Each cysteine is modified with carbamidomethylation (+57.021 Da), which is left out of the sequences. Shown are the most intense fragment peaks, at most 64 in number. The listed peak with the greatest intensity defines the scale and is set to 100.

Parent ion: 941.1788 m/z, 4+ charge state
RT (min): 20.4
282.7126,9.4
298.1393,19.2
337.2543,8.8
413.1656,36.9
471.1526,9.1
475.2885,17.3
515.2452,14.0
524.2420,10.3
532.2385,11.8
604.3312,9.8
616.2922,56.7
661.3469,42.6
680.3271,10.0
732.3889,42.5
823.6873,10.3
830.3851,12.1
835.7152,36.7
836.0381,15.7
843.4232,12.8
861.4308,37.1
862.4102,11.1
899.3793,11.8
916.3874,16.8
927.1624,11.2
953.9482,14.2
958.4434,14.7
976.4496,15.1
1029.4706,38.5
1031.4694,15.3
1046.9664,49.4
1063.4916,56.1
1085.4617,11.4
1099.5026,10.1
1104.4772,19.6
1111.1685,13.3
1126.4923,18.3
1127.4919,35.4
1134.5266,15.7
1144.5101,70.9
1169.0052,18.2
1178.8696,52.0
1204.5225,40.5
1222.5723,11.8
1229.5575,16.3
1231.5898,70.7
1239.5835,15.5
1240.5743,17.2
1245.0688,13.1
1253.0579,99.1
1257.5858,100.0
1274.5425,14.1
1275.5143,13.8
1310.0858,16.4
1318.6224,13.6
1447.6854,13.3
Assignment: EVANQETKEDLPAEN[Deamidated]GETKTEESPASDEAGEKEAK
Match confidence: near certain
Lower-ranked matches: none found
Modified residues: deamidation on N15 | Molecular formula: C153H245N41O69 | Precursor mass error: -1.6 ppm | Cleavages seen: 18 of 34 | Neutral mass: 3760.686 Da
Peak labels:
  475.2885 y4
  604.3312 y5 +E
  661.3469 y6 +G
  732.3889 y7 +A
  861.4308 y8 +E
  976.4496 y9 +D
  1063.4916 y10 +S
  532.2385 y10(2+)
  1134.5266 y11 +A
  1231.5898 y12 +P
  616.2922 y12(2+)
  1318.6224 y13 +S
  953.9482 y18(2+)
  1046.9664 y20(2+) +GE
  1104.4772 y21(2+) +N[Deamidated]
  1169.0052 y22(2+) +E
  1204.5225 y23(2+) +A
  1253.0579 y24(2+) +P
  835.7152 y24(3+)
  1029.4706 b9
  515.2452 b9(2+)
  1144.5101 b10 +D
  1257.5858 b11 +L
  1222.5723 b22(2+)
  843.4232 y8-H2O
  958.4434 y9-H2O
  830.3851 y16-H2O(2+)
  524.2420 b5-H2O
  1126.4923 b10-H2O
  1127.4919 b10-NH3
  1239.5835 b11-H2O
  1240.5743 b11-NH3
  298.1393 int(PAE)
  413.1656 int(PAEN[Deamidated])

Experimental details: The biological source of the sample is Homo sapiens. Experimental condition: clinical group: rheumatoid arthritis; material: CD4+ T cells; treatment: tocilizumab; time: 4 months; method: LC-MS/MS Q Exactive. MS2 fragmentation method: HCD.